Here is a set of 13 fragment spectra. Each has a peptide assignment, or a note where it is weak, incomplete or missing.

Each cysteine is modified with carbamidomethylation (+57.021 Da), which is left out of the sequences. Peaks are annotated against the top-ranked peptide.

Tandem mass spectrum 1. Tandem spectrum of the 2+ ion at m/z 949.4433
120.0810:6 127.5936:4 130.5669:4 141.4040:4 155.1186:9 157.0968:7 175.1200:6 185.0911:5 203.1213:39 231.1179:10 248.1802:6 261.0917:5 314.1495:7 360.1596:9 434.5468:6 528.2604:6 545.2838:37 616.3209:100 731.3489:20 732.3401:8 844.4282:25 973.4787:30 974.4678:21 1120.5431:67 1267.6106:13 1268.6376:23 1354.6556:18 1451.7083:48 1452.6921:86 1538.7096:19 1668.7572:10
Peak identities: 175.1200 is y1 +R, 545.2838 is y4 +PAW(ox), 616.3209 is y5 +A, 731.3489 is y6 +D, 844.4282 is y7 +L, 973.4787 is y8 +E, 1120.5431 is y9 +F, 1267.6106 is y10 +F, 1354.6556 is y11 +S, 1451.7083 is y12 +P, 1538.7096 is y13 +S, 231.1179 is b2 +VM, 360.1596 is b3 +E, 528.2604 is y4-NH3, 203.1213 is a2, 157.0968 is internal-SP-CO, 185.0911 is internal-SP, 261.0917 is internal-ME, 120.0810 is imm(F)
Top candidate: VMESPSFFELDAPAW(ox)R - tentative, 60%; alternatively VMESPSFFELDAP(ox)AWR - doubtful, 15%
These differ only in where the modification sits.

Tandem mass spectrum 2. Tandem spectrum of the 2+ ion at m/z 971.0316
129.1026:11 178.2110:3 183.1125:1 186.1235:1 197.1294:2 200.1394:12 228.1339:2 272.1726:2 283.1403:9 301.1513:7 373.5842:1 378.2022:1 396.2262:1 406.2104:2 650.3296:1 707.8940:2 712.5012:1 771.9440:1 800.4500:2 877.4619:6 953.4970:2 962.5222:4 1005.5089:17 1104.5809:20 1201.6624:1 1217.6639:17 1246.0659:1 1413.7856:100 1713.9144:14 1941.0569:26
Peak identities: 272.1726 is y2 +PR, 650.3296 is y5 +NTY, 877.4619 is y7 +NI, 1005.5089 is y8 +Q, 1104.5809 is y9 +V, 1217.6639 is y10 +L, 1413.7856 is y12 +PV, 1713.9144 is y15 +N(deam)GK, 228.1339 is b2 +NI, 200.1394 is a2, 962.5222 is parent-NH3++, 1941.0569 is parent, 186.1235 is internal-GK, 197.1294 is internal-PV, 301.1513 is internal-N(deam)GK
Top candidate: NIN(deam)GKPVLVQNINTYPR - fairly confident, 90%

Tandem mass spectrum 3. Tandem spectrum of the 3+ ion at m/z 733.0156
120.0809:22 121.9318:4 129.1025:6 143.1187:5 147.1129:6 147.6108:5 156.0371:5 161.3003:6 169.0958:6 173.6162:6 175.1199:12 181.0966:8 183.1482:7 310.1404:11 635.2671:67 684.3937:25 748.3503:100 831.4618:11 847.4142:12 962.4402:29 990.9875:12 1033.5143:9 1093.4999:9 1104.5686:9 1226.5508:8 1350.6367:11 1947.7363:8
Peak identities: 175.1199 is y1 +R, 635.2671 is y5, 748.3503 is y6 +L, 847.4142 is y7 +V, 962.4402 is y8 +D, 1093.4999 is y9 +M, 684.3937 is b6, 831.4618 is b7 +F, 1033.5143 is b9 +SN(deam), 1104.5686 is b10 +A, 1350.6367 is b12 +MD, 120.0809 is imm(F)
Top candidate: KLVDEVFSN(deam)AMDVLSEEDR - fairly confident, 95%

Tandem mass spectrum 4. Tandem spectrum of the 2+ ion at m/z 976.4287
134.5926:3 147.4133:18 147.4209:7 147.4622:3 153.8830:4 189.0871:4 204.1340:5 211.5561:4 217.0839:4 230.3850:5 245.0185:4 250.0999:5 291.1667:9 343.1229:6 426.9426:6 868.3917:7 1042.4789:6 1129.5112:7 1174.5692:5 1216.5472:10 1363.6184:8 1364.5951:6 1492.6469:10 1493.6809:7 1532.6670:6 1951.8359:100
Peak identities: 204.1340 is y2 +GK, 291.1667 is y3 +S, 1042.4789 is y10, 1129.5112 is y11 +S, 1216.5472 is y12 +S, 1363.6184 is y13 +F, 1492.6469 is y14 +E, 868.3917 is y17++ +SGV, 217.0839 is b2 +SE, 343.1229 is b4-H2O, 1364.5951 is b14-H2O, 189.0871 is a2
Top candidate: SESGVEFSSGITSNQESGK plus a sodium ion in place of a proton (+21.982 Da), site not determined - tentative, 40%

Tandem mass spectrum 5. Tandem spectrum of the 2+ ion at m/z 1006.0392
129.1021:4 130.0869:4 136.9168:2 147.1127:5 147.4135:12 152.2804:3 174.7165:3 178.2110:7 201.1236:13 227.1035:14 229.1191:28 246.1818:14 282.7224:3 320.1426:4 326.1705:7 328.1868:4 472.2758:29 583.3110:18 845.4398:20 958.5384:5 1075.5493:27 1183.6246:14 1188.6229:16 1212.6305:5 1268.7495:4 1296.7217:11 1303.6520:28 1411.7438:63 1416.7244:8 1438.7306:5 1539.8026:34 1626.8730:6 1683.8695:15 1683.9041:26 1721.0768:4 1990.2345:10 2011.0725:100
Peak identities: 147.1127 is y1 +K, 246.1818 is y2 +V, 472.2758 is y4 +PE, 1303.6520 is y11, 1416.7244 is y12 +I, 1626.8730 is y14 +PL, 1683.9041 is y15 +G, 229.1191 is b2 +DL, 328.1868 is b3 +V, 845.4398 is b8, 1183.6246 is b11 +LPQ, 1296.7217 is b12 +I, 1411.7438 is b13 +D, 1539.8026 is b14 +Q, 129.1021 is y1-H2O, 130.0869 is y1-NH3, 583.3110 is y5-NH3, 201.1236 is a2, 2011.0725 is parent, 227.1035 is internal-PE, 326.1705 is internal-PEV
Top candidate: DLVGPLIDLPQIDQPEVK with a sodium ion in place of a proton (+21.982 Da); the site is not settled - fairly confident, 90%

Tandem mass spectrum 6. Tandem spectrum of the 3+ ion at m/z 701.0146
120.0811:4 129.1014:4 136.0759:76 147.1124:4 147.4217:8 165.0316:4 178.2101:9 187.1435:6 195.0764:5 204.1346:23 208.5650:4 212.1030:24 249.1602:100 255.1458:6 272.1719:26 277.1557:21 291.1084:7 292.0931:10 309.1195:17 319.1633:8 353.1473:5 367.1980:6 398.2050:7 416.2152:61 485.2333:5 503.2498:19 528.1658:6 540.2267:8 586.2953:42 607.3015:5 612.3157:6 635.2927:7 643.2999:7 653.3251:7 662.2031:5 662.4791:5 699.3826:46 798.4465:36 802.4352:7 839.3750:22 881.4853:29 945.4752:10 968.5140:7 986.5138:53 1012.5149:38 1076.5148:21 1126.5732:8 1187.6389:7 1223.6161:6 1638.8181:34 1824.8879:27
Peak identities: 147.1124 is y1 +K, 204.1346 is y2 +G, 319.1633 is y3 +N(deam), 416.2152 is y4 +P, 503.2498 is y5 +S, 802.4352 is y8 +VTV, 986.5138 is y10 +PS, 1638.8181 is y16, 1824.8879 is y18 +AD, 277.1557 is b2 +YI, 129.1014 is y1-H2O, 398.2050 is y4-H2O, 485.2333 is y5-H2O, 968.5140 is y10-H2O, 249.1602 is a2, 540.2267 is internal-PSMHS, 136.0759 is imm(Y)
Top candidate: YIADPSMHSLPSVTVSPN(deam)GK - fairly confident, 90%

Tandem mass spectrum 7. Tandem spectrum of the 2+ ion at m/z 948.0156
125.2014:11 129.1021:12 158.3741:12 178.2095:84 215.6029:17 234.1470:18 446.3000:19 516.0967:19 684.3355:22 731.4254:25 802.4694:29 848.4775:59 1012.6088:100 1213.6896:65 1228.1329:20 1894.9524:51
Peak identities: 234.1470 is y2 +SK, 446.3000 is y4 +IV, 731.4254 is y7 +GID, 802.4694 is y8 +A, 1012.6088 is y10 +PI, 1213.6896 is y12 +SN, 848.4775 is y18++, 129.1021 is y1-H2O
Top candidate: AGAPGTGGISNPIAGIDIVSK - fairly confident, 90%

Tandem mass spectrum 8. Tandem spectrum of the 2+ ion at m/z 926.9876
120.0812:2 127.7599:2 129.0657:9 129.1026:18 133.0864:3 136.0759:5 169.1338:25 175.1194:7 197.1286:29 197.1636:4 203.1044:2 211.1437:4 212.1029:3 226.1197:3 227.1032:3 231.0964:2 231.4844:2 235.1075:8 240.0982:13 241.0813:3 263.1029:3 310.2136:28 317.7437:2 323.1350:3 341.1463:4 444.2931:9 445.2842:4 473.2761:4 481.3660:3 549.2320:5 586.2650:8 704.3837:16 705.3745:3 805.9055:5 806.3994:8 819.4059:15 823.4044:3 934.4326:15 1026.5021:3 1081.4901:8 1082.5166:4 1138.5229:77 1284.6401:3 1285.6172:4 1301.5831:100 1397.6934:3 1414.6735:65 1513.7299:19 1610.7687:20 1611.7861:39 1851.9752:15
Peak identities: 175.1194 is y1 +R, 444.2931 is y4 +GLV, 704.3837 is y6 +ME, 819.4059 is y7 +D, 934.4326 is y8 +D, 1081.4901 is y9 +F, 1138.5229 is y10 +G, 1301.5831 is y11 +Y, 1414.6735 is y12 +L, 1513.7299 is y13 +V, 1610.7687 is y14 +P, 805.9055 is y14++, 1851.9752 is parent, 169.1338 is internal-PV-CO, 197.1286 is internal-PV, 211.1437 is internal-LP, 235.1075 is internal-FD-CO, 263.1029 is internal-FD, 310.2136 is internal-LPV, 473.2761 is internal-PVLY, 120.0812 is imm(F), 136.0759 is imm(Y)
Top candidate: KLPVLYGFDDMEGLVR isolated at M+1 - confident, 99%

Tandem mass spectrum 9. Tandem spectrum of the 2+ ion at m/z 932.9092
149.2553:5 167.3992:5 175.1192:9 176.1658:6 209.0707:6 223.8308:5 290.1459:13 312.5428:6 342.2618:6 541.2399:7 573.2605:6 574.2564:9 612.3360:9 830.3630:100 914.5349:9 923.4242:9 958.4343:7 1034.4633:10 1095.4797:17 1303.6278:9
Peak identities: 175.1192 is y1 +R, 290.1459 is y2 +D, 830.3630 is y8, 958.4343 is y9 +Q, 1095.4797 is y10 +H, 1034.4633 is b9
Top candidate: MAQAGFYHQPSPSGDDR isolated at M+1 - fairly confident, 90%

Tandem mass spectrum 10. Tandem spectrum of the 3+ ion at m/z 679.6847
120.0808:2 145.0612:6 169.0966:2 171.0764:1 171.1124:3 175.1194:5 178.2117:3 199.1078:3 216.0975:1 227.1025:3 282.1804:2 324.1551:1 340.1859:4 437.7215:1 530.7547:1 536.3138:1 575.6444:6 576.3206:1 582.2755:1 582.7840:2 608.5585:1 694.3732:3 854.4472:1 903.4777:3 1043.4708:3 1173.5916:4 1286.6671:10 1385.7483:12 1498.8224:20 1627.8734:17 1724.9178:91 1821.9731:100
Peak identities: 175.1194 is y1 +R, 437.7215 is y7++, 530.7547 is y9++ +GE, 1173.5916 is y10 +L, 1286.6671 is y11 +L, 1385.7483 is y12 +V, 1498.8224 is y13 +L, 1627.8734 is y14 +E, 1724.9178 is y15 +P, 1821.9731 is y16 +P, 145.0612 is b2 +SG, 216.0975 is b3 +A, 1043.4708 is y9-NH3, 854.4472 is y15-NH3++, 169.0966 is internal-AP, 171.1124 is internal-LG, 199.1078 is internal-PE-CO, 227.1025 is internal-PE, 324.1551 is internal-PPE, 340.1859 is internal-PEL
Top candidate: SGAPPELVLLGEGDRELER - fairly confident, 90%

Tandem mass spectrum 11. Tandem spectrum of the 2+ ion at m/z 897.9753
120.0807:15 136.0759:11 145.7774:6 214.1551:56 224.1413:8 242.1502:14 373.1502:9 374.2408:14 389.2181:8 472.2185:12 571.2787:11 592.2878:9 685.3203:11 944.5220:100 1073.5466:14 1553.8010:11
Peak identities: 374.2408 is y3 +NLK, 944.5220 is y8, 1553.8010 is y13, 242.1502 is b2 +QI, 389.2181 is b3 +F, 224.1413 is b2-H2O, 214.1551 is a2, 373.1502 is internal-PGW(diox), 472.2185 is internal-PGW(diox)V, 120.0807 is imm(F), 136.0759 is imm(Y)
Top candidate: QIFYGLEPGW(diox)VVNLK - doubtful, 35%

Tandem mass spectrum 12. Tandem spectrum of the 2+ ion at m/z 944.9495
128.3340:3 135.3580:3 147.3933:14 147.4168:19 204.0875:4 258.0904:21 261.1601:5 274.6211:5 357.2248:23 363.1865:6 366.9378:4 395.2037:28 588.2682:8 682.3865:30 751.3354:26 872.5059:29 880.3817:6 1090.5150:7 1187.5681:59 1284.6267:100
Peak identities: 395.2037 is y3 +YGR, 751.3354 is y7, 880.3817 is y8 +E, 1090.5150 is y10 +PI, 1187.5681 is y11 +P, 1284.6267 is y12 +P, 261.1601 is b2 +FL, 258.0904 is internal-PC
Top candidate: FLSPCPPPIEPGSN(deam)YGR - fairly confident, 90%

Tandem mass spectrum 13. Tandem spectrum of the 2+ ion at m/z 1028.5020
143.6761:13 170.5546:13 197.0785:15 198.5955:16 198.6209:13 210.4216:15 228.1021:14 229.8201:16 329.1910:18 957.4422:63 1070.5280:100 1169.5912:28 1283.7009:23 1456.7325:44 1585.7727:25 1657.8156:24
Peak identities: 329.1910 is y3 +PGR, 957.4422 is y8, 1070.5280 is y9 +L, 1169.5912 is y10 +V, 1456.7325 is y13 +SSL, 1585.7727 is y14 +E
Top candidate: VN(deam)GQAESSLVLSQYYSPGR - fairly confident, 85%

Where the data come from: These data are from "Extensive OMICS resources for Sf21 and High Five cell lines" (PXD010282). The study's record names Spodoptera frugiperda and Trichoplusia ni. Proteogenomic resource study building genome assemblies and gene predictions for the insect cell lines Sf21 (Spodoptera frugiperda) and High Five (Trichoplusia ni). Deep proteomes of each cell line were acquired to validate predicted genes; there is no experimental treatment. enzyme=trypsin. The peak lists were processed by MaxQuant, which moves fragments of known charge to their 1+ m/z.